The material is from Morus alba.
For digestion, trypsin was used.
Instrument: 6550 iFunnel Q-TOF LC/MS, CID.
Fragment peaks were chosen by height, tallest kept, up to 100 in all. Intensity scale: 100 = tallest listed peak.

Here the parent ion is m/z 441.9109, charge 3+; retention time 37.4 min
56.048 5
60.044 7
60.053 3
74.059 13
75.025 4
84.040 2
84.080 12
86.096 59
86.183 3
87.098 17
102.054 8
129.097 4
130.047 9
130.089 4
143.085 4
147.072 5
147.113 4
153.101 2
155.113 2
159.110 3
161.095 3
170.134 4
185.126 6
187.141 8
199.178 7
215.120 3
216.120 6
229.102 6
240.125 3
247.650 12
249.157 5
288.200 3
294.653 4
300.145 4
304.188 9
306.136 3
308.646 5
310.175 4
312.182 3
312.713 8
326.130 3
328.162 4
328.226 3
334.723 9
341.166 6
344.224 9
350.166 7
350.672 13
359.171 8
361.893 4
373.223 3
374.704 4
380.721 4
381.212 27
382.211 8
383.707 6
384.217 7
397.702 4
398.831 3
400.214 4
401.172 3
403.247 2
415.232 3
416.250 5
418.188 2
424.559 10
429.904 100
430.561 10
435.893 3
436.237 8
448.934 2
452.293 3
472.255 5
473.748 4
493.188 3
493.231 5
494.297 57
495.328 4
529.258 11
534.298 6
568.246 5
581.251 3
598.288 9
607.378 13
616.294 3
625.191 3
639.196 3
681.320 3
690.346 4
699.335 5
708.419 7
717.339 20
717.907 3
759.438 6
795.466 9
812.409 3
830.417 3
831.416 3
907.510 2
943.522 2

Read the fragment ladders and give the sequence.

The precursor m/z of 441.9109 at charge 3+ translates to a neutral mass of 1322.711 Da.

y series, reading in from the C-terminus, initial value water plus a proton (19.018):
y1 147.113: +128.095 = K
y2 310.175: +163.062 = Y
y3 381.212: +71.037 = A
y4 494.297: +113.085 = L/I
y5 607.378: +113.081 = L/I
y6 708.419: +101.041 = T
y7 795.466: +87.047 = S
Between the last y ion and the whole peptide (MH+): 528.25 = a gap, left open

b-ion series, N-terminus onward, starting at 1.007 (a proton):
b? 400.214: +399.207 = a gap, left open
b? 529.258: +129.044 = E
b? 616.294: +87.036 = S
b? 717.339: +101.045 = T
b? 830.417: +113.078 = L/I

Sequence with mass gaps: {399.207}ESTLLAYK. Leu and Ile weigh the same, so both are written L.

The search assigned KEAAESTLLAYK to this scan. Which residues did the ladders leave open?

KEAA accounts for the 399.207 gap (calc. 399.212).
The whole peptide comes to 1322.708 Da, against 1322.711 measured.

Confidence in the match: 99%
Peak annotations: imm S (60.044); y1++ (74.059); imm K-NH3 (84.080); imm L/I (86.096); imm E (102.054); y1-NH3 (130.089); y1 (147.113); internal-LA (185.126); y4++ (247.650); y5++ (304.188); b6++ (308.646); y2 (310.175); b7-H2O++ (350.166); b7++ (359.171); y3 (381.212); b4-H2O (382.211); b4 (400.214); precursor-NH3+++ (436.237); b9++ (472.255); y4 (494.297); b5 (529.258); b6-H2O (598.288); y5 (607.378); b6 (616.294); b7-H2O (699.335); y6 (708.419); b7 (717.339); y7 (795.466); b8-H2O (812.409); b8 (830.417); b8 iso1 (831.416); b9 (943.522)